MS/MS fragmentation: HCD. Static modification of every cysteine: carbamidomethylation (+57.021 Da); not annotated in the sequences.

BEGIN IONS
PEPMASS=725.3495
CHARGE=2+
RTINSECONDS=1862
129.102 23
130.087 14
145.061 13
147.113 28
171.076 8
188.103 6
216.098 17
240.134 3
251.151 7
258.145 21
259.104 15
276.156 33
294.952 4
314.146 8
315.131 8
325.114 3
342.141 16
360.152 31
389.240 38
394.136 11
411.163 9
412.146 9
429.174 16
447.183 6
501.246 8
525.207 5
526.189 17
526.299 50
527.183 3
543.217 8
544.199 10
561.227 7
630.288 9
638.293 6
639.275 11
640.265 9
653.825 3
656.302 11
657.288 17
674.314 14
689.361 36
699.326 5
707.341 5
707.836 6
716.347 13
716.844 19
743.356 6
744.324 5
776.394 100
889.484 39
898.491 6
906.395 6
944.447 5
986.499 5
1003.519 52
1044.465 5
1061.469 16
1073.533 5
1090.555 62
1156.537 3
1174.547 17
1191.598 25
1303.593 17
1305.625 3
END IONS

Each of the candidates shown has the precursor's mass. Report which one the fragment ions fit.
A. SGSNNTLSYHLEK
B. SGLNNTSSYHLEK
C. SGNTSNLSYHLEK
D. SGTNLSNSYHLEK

The answer is C. Totals of matched b and y ions: 14 for A, 13 for B, 19 for C and 14 for D.

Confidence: 99%
Annotation: y6 = 776.394 | y9 = 1090.555 | y8 = 1003.519 | y4 = 526.299 | y7 = 889.484 | y3 = 389.240 | y5 = 689.361 | y2 = 276.156 | b4 = 360.152 | y1 = 147.113 | y10 = 1191.598 | y1-H2O = 129.102 | y2-H2O = 258.145 | parent-NH3^2 = 716.844 | b11 = 1174.547 | NT internal = 216.098 | b7-NH3 = 657.288 | b12 = 1303.593 | b5-H2O = 429.174 | b10 = 1061.469 | b4-H2O = 342.141 | b3 = 259.104 | b7 = 674.314 | y1-NH3 = 130.087 | parent-H2O^2 = 716.347 | b2 = 145.061 | b7-H2O = 656.302 | b6-NH3 = 544.199 | LSYH internal = 501.246 | b6-H2O = 543.217 | HL internal = 251.151 | b6 = 561.227 | NT-CO internal = 188.103 | b9-H2O = 906.395 | b5 = 447.183 | y9-NH3 = 1073.533 | y8-NH3 = 986.499 | b11-H2O = 1156.537